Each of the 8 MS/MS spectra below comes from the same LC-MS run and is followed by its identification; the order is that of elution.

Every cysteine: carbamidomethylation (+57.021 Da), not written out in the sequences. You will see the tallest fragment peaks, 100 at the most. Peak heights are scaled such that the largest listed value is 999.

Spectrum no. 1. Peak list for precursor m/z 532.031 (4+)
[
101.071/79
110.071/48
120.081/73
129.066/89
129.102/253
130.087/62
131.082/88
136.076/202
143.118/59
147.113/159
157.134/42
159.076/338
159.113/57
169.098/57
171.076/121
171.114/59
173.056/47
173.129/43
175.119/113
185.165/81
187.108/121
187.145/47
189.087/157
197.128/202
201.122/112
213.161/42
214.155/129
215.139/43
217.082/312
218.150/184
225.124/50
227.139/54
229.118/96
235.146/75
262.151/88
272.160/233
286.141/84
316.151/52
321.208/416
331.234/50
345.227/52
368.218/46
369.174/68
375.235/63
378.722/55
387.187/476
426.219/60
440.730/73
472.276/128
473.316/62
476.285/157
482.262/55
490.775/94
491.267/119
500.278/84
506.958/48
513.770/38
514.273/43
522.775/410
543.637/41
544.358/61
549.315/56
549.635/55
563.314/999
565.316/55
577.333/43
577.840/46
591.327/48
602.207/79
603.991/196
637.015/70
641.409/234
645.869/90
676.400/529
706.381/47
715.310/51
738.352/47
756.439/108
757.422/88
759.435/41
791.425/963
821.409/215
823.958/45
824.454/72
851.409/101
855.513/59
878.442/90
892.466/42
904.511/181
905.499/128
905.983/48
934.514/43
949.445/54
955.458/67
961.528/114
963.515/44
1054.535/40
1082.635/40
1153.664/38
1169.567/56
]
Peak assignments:
- 175.12: y1 +R
- 345.23: y3 +VA
- 473.32: y4 +K
- 544.36: y5 +A
- 641.41: y6 +P
- 321.21: y6++
- 756.44: y7 +D
- 378.72: y7++
- 855.51: y8 +V
- 1082.64: y11 +AGV
- 1153.66: y12 +A
- 577.33: y12++
- 645.87: y13++ +H
- 759.44: y15++ +NL
- 823.96: y16++ +E
- 549.64: y16+++
- 905.50: y17++ +Y
- 603.99: y17+++
- 637.02: y18+++ +V
- 217.08: b2 +TD
- 316.15: b3 +V
- 189.09: a2
- 110.07: imm H
- 136.08: imm Y
- 577.84: y12++ isotope
- 824.45: y16++ isotope
Sequences that fit:
#1 TDVYENLHAAGVVDPAKVAR [0.99]
Looks chimeric with: TGLDISTISR, charge 2, m/z 531.80; its peaks: b2 159.08, y2 262.15, b3 272.16, y3 375.24, b4 387.19, y4 476.29, y5 563.31, y6 676.40, y7 791.43, y8 904.51, y9 961.53

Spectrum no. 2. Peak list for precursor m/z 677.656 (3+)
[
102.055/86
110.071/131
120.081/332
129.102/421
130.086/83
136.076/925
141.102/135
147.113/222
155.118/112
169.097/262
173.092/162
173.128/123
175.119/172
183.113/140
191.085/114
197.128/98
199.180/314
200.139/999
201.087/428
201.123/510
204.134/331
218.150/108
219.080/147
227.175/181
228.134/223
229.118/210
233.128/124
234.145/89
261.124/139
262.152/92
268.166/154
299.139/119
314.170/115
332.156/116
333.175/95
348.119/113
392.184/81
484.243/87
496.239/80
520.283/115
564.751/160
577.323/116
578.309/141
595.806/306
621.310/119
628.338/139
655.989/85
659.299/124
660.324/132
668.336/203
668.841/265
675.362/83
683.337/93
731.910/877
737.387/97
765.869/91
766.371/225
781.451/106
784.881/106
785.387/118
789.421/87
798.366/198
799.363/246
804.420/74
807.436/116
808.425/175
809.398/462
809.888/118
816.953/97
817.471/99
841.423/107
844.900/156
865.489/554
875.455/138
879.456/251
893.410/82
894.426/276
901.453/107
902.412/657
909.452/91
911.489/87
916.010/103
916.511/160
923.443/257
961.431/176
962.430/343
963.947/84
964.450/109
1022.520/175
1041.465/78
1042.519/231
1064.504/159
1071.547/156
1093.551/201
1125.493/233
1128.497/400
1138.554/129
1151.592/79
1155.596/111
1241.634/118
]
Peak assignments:
- 147.11: y1 +K
- 204.13: y2 +G
- 333.18: y3 +E
- 496.24: y4 +Y
- 659.30: y5 +Y
- 1071.55: y9
- 765.87: y13++
- 844.90: y15++ +AS
- 902.41: y16++ +D
- 228.13: b2 +NI
- 129.10: y1-H2O
- 130.09: y1-NH3
- 893.41: y16-H2O++
- 200.14: a2
- 102.06: imm E
- 136.08: imm Y
Sequences that fit:
#1 NIDASCEGLGLNKYYEGK [0.99]
Looks chimeric with: YPAVNPIDSYSK, charge 2, m/z 677.34; its peaks: y2 234.15, b2 261.12, y4 484.24, y7 809.40, y8 923.44, y9 1022.52, y10 1093.55

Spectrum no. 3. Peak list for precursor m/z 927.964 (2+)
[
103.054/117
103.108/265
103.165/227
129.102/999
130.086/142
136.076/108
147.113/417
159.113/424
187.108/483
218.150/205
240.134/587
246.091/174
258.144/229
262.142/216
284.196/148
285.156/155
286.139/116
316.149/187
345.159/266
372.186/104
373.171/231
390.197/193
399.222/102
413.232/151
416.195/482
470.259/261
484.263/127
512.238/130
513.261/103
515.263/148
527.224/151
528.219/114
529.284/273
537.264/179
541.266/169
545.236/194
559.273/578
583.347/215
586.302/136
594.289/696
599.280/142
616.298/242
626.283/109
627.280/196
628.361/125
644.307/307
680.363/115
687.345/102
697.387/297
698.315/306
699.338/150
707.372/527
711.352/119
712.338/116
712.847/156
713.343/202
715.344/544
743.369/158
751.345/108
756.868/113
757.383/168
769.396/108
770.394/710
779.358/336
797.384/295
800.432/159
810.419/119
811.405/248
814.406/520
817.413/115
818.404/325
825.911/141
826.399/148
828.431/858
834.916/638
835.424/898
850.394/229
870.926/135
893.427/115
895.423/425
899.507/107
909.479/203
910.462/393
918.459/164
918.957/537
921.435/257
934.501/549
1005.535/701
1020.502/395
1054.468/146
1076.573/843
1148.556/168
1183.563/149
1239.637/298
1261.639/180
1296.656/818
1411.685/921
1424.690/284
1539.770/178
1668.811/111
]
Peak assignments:
- 147.11: y1 +K
- 262.14: y2 +D
- 390.20: y3 +Q
- 537.26: y4 +F
- 594.29: y5 +G
- 707.37: y6 +L
- 835.42: y7 +Q
- 934.50: y8 +V
- 1005.54: y9 +A
- 1076.57: y10 +A
- 1239.64: y11 +Y
- 1296.66: y12 +G
- 1411.69: y13 +D
- 1539.77: y14 +K
- 770.39: y14++
- 1668.81: y15 +E
- 834.92: y15++
- 187.11: b2 +SV
- 316.15: b3 +E
- 559.27: b5 +KD
- 616.30: b6 +G
- 779.36: b7 +Y
- 850.39: b8 +A
- 921.44: b9 +A
- 1020.50: b10 +V
- 1148.56: b11 +Q
- 1261.64: b12 +L
- 129.10: y1-H2O
- 130.09: y1-NH3
- 372.19: y3-H2O
- 373.17: y3-NH3
- 817.41: y7-H2O
- 818.40: y7-NH3
- 825.91: y15-H2O++
- 826.40: y15-NH3++
- 541.27: b5-H2O
- 159.11: a2
- 918.96: precursor-H2O++
- 240.13: EK-H2O internal
- 258.14: EK internal
- 136.08: imm Y
Sequences that fit:
#1 SVEKDGYAAVQLGFQDK [0.99]

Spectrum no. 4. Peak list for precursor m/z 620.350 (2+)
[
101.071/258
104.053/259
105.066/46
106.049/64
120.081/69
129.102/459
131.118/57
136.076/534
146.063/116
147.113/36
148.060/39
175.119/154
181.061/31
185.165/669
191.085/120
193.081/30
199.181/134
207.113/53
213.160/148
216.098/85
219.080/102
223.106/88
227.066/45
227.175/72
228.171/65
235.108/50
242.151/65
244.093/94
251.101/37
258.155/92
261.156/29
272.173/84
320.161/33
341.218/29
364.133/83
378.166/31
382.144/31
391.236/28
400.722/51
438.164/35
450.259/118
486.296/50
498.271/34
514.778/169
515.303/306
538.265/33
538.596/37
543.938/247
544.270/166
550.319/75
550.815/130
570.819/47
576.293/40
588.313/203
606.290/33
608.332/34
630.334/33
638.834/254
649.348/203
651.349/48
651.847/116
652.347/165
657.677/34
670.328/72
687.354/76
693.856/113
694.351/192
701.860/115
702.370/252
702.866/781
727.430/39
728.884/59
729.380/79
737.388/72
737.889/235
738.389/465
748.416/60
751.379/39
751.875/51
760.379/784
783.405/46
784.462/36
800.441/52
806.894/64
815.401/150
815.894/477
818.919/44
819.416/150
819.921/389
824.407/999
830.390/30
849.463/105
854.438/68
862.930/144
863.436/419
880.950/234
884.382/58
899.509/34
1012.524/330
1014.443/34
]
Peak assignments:
- 175.12: y1 +R
- 649.35: y5
- 748.42: y6 +V
- 849.46: y7 +T
- 1012.52: y8 +Y
- 570.82: y9++ +K
- 228.17: b2 +VK
- 391.24: b3 +Y
- 104.05: imm M
- 120.08: imm F
- 136.08: imm Y
Sequences that fit:
#1 VKYTVPVMFR [0.90]
Looks chimeric with: VLQDQTFEVLGDSRPR, charge 3, m/z 620.66; its peaks: b2 213.16, y2 272.17, b3 341.22, y4 515.30, y5 630.33, y6 687.35, y7 800.44, y8 899.51

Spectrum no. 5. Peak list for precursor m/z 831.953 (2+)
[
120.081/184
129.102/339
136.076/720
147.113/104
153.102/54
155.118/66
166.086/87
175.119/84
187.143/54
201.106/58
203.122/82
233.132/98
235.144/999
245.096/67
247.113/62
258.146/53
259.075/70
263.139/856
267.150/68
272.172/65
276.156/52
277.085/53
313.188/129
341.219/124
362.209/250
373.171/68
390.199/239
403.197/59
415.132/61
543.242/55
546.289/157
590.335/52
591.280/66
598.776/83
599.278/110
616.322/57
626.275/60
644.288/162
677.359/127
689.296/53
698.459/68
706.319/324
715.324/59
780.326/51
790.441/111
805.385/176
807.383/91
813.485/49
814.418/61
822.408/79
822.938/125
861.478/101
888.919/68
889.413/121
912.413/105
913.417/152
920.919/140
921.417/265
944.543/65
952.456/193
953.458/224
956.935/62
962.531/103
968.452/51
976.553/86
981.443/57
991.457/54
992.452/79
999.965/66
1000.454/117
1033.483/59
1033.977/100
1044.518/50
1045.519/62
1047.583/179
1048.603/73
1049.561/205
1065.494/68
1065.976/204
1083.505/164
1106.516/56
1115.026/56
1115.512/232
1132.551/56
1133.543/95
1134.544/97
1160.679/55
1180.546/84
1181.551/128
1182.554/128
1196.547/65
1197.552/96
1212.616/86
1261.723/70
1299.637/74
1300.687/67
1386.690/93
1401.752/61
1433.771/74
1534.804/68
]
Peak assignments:
- 175.12: y1 +R
- 272.17: y2 +P
- 698.46: y6
- 813.49: y7 +D
- 976.55: y8 +Y
- 1047.58: y9 +A
- 1160.68: y10 +I
- 1261.72: y11 +T
- 1433.77: y13 +GD
- 1534.80: y14 +T
- 616.32: b6
- 822.94: precursor-H2O++
- 136.08: imm Y
Sequences that fit:
#1 KTGDTIAYDTLVLPR [0.90]
Looks chimeric with: YVVMSAPSKDDTPM(+15.99)FVCGVNEK, charge 3, m/z 830.72; its peaks: y1 147.11, b2 263.14, y2 276.16, b3 362.21, y3 390.20, y5 546.29, y6 706.32, y7 805.39, y8 952.46, y10 1196.55

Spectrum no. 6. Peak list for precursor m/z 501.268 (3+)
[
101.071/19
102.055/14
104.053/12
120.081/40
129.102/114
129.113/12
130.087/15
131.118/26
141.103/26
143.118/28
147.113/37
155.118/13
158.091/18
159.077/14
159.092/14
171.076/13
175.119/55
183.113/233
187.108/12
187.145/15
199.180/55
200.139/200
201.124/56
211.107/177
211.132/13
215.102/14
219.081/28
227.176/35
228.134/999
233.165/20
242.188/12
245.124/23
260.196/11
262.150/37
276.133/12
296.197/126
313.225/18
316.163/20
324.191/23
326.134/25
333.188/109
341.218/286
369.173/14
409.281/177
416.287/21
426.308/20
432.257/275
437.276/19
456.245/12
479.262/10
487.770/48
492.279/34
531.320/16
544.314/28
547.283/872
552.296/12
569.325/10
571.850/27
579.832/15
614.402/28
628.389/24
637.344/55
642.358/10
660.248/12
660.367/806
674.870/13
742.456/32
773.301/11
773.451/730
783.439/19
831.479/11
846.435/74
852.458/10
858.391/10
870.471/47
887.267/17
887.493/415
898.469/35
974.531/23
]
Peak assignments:
- 147.11: y1 +K
- 260.20: y2 +L
- 416.29: y4 +VG
- 531.32: y5 +D
- 846.44: y7 +WE
- 974.53: y8 +K
- 487.77: y8++
- 544.31: y9++ +I
- 579.83: y10++ +A
- 637.34: y11++ +D
- 129.10: y1-H2O
- 130.09: y1-NH3
- 242.19: y2-H2O
- 211.11: b2-H2O
- 326.13: b3-H2O
- 102.06: a1
- 201.12: a2
- 313.23: AIK internal
- 159.09: imm W
Sequences that fit:
#1 EVDAIKWEDVGLK [0.99]
Looks chimeric with: INLLDVASR, charge 2, m/z 500.79; its peaks: y1 175.12, b2 228.13, y2 262.15, y3 333.19, b3 341.22, y4 432.26, y5 547.28, y6 660.37, y7 773.45, y8 887.49

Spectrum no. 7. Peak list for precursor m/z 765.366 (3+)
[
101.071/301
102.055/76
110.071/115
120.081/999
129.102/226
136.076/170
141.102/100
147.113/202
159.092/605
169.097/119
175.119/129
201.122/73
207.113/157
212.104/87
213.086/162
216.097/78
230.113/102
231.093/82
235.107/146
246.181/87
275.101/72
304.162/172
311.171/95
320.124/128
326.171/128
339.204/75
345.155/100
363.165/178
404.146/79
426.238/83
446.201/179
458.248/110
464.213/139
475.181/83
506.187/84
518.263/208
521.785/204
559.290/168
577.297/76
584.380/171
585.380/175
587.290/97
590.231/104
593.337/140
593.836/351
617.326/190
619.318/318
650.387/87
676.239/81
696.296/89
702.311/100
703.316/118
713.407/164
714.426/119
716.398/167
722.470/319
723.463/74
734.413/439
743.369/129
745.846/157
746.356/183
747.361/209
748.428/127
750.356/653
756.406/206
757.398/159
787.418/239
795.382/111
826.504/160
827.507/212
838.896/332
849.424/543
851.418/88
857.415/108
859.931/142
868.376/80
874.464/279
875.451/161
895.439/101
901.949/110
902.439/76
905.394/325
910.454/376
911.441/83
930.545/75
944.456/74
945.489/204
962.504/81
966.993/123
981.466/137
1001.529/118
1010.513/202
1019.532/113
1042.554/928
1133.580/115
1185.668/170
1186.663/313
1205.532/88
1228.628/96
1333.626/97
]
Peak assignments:
- 147.11: y1 +K
- 518.26: y5
- 617.33: y6 +V
- 716.40: y7 +V
- 874.46: y9 +SA
- 945.49: y10 +A
- 1042.55: y11 +P
- 521.79: y11++
- 1228.63: y12 +W
- 235.11: b2 +AY
- 363.17: b3 +Q
- 464.21: b4 +T
- 577.30: b5 +I
- 129.10: y1-H2O
- 750.36: y14-NH3++
- 345.16: b3-H2O
- 446.20: b4-H2O
- 559.29: b5-H2O
- 207.11: a2
- 212.10: ASA-H2O internal
- 230.11: ASA internal
- 101.07: imm Q
- 102.06: imm E
- 136.08: imm Y
- 159.09: imm W
Sequences that fit:
#1 AYQTIGGSCQWPASAVVENAGK [0.99]
Looks chimeric with: GAFSLTNLDDKNGLVMTQNTR, charge 3, m/z 765.72; its peaks: y1 175.12, y5 619.32, y7 849.42, y8 962.50, y9 1019.53

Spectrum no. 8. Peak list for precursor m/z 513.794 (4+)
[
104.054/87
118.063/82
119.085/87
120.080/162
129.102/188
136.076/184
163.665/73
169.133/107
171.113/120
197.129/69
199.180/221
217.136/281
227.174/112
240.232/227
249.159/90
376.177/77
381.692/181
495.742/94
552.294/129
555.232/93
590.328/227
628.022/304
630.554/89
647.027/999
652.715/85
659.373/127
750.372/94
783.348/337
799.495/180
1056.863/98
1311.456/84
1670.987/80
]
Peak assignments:
- 381.69: y6++
- 495.74: y8++ +LD
- 552.29: y9++ +L
- 590.33: y15+++
- 628.02: y16+++ +I
- 647.03: y17+++ +G
- 171.11: b2 +LG
- 249.16: b5++ +IGR
Sequences that fit:
#1 LGIGRIPEILLDTTDRNR [0.90]

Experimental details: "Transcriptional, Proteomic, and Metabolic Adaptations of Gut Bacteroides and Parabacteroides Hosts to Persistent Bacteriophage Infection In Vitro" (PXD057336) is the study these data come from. Enzymatic digestion was performed using trypsin. The peptide ions were fragmented by HCD; the mass spectrometer was Orbitrap Exploris 480.